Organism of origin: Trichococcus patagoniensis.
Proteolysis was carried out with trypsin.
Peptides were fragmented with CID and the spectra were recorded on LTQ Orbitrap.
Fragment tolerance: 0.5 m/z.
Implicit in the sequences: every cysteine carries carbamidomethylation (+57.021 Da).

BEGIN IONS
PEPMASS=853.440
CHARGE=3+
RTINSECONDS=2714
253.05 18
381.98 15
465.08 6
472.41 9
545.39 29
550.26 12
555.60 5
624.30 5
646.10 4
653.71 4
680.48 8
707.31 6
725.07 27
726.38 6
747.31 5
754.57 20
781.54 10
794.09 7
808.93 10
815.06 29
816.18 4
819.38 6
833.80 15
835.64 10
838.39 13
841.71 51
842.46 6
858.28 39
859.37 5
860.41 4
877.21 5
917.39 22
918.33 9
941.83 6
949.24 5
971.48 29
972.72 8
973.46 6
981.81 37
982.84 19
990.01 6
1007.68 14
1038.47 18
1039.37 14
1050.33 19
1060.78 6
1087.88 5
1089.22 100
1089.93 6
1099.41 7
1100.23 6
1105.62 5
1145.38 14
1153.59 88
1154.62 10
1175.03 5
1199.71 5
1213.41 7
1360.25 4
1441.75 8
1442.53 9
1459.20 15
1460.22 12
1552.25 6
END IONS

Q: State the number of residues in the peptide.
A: Number of residues: 21.

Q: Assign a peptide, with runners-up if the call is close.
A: DHETLEPVEYFVKLPTDIQER
Est. probability: 99%

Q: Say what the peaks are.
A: y4 545.39, y7 858.28, y8 971.48, y9 1099.41, y9^2 550.26, y12^2 754.57, y13^2 819.38, y15^2 917.39, y16^2 981.81, y17^2 1038.47, y18^2 1089.22, y18^3 726.38, y19^2 1153.59, y20^3 815.06, b2 253.05, b3 381.98, b6 725.07, b9 1050.33, b10 1213.41, b17^2 1007.68, b4-H2O 465.08, b6-H2O 707.31, b14-H2O^2 841.71, y7 M+1 859.37, y9 M+1 1100.23

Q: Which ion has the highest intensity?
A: The peak at m/z 1089.22 comes from y18^2, that is, the last 18 residues (TLEPVEYFVKLPTDIQER), charge 2+.

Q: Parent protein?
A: Uracil phosphoribosyltransferase (upp, A0A2T5IN55), residues 99 to 119.